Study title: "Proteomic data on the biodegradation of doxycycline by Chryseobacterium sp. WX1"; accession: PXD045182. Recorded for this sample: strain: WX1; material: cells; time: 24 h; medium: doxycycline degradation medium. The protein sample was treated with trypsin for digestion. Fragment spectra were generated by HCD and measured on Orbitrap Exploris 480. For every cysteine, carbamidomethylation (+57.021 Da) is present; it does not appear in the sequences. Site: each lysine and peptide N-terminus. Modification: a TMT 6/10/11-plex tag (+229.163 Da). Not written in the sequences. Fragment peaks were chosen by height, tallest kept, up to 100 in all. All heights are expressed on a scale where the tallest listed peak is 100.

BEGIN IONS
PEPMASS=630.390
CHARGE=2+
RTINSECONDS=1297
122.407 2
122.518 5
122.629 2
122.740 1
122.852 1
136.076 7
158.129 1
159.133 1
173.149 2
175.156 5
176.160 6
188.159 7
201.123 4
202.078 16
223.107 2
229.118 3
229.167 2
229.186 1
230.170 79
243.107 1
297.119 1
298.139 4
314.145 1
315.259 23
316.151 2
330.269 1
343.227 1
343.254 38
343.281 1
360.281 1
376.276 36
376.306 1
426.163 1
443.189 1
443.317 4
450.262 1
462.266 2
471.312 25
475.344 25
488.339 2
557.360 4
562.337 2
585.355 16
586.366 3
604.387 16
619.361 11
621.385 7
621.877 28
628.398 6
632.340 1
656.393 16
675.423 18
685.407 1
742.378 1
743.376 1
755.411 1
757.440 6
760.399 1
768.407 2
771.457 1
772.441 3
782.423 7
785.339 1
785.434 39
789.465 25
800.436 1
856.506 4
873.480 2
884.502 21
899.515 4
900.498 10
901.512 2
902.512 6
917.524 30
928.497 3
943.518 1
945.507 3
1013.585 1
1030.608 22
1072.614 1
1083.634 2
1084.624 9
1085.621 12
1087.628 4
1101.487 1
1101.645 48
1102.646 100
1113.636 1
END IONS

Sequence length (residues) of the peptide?
It contains 7 residues.

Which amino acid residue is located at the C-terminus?
K, lysine.

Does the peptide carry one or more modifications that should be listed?
Nope.

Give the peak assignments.
tag ion	230.170
b5	785.434
b1	343.254
y1	376.276
y6	917.524
prec-NH3(2+)	621.877
y5	789.465
y2	475.344
b2	471.312
a1	315.259
b6	884.502
y4	675.423
y3	604.387
b4	656.393
b3	585.355
y6-NH3	900.498
prec-H2O(2+)	621.385
a5	757.440
a4	628.398
a3	557.360
internal-EV-CO	201.123
y6-H2O	899.515
a6	856.506
a2	443.317
y5-NH3	772.441
internal-EV	229.118
b5-NH3	768.407
internal-QNAE	443.189
y6-H2O(2+)	450.262
internal-QNA	314.145
internal-QN	243.107
y5-H2O	771.457

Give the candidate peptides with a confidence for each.
LQNAEVK (confidence 99%)

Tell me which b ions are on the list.
b1, b2, b3, b4, b5 and b6.

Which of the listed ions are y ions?
y1, y2, y3, y4, y5 and y6.